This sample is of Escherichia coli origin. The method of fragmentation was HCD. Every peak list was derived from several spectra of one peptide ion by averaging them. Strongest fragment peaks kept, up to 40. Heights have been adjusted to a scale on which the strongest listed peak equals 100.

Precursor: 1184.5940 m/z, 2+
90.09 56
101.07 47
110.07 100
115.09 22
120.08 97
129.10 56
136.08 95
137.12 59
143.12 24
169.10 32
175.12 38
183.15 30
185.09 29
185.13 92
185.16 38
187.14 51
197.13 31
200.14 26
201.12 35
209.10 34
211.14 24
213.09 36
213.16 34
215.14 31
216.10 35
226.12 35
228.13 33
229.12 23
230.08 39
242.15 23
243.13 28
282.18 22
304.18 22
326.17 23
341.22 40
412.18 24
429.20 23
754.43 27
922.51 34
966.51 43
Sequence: NTGIYLTGLQQVGDFTFEGAAR[Label:13C(6)15N(4)]
Certainty: 0.60
Next best: other (confidence 0.40)
Peak identities:
101.07: immonium Q
120.08: immonium F
136.08: immonium Y
185.13: y1
216.10: b2